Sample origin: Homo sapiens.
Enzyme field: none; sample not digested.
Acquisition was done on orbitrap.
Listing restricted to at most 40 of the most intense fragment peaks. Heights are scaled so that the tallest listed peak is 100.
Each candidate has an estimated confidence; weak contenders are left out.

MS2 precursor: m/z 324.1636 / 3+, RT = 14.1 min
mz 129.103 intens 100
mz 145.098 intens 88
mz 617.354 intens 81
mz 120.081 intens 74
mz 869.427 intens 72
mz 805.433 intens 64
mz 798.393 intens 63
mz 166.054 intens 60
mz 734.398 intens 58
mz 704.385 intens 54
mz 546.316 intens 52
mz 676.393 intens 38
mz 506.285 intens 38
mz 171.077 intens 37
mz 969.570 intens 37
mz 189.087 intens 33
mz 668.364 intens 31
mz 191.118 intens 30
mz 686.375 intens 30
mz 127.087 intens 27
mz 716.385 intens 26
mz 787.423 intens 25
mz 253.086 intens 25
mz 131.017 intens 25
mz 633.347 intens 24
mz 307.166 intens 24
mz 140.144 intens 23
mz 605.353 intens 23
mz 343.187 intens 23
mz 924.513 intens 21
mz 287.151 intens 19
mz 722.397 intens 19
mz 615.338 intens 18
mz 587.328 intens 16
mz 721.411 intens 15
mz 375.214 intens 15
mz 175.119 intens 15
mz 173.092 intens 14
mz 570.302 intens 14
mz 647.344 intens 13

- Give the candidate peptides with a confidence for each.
  TAFRNKSM[+15.9949] (prob. 95%)

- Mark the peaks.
  - 120.081: immonium F
- 145.098: a2
- 166.054: y1
- 173.092: b2
- 189.087: y2-CH4SO
- 253.086: y2
- 375.214: internal AFR
- 546.316: internal FRNK
- 587.328: y5-CH4SO
- 734.398: y6-CH4SO
- 787.423: b7-H2O
- 798.393: y6
- 805.433: b7
- 869.427: y7

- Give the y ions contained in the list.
  y1, y2, y6 and y7.

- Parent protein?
  NADH dehydrogenase [ubiquinone] 1 beta subcomplex subunit 1 (NDUFB1, O75438), residues 36 to 43.

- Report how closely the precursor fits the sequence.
  m/z (calc) = 324.1640; error = -1.3 ppm.

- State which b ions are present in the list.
  b2 and b7.